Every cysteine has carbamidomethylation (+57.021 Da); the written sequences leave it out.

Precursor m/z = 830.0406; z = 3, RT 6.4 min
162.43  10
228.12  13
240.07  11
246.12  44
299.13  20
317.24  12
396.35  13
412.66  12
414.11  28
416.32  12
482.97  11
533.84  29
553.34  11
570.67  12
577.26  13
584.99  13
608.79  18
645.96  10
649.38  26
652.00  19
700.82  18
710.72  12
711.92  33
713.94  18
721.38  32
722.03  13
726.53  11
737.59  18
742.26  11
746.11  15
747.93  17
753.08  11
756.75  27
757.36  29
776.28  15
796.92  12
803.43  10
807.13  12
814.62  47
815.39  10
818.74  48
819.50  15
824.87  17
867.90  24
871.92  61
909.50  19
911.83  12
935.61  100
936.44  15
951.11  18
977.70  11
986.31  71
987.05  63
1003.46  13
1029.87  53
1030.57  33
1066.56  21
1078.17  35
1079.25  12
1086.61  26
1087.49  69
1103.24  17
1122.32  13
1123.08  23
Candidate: SGTANSTGANDAGSGSSPGASGKGHEAR
Probability: 0.90
Formula: C95H154N36O43; Theoretical neutral mass: 2487.0970 Da; Stretches of unproven order: S1-A4, G8-N10, G13-S14, G15-S16, P18-S21, G22-R28
Assignments:
935.61 y21^2
986.31 y22^2
1087.49 b13-NH3
1029.87 y23^2
814.62 y18^2
246.12 y2 or b3
711.92 b17^2
721.38 y16^2
533.84 y11^2
757.36 y17^2
414.11 b5-NH3
1086.61 y24^2
649.38 y14^2
867.90 b21^2
1066.56 y11
299.13 b4-H2O
1122.32 y25^2 or b26^2
577.26 y12^2
228.12 b3-H2O or y2-H2O
317.24 b4

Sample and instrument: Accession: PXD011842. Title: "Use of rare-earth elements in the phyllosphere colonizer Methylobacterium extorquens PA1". Material from Methylorubrum extorquens PA1 was analysed. Conditions of this sample: strain: PA1; material: bacterial cells; setting: in planta (Arabidopsis thaliana phyllosphere). Digestion protease: trypsin. Setup: Orbitrap Fusion, HCD. Fragment masses are of low resolution, good to about 0.5 m/z.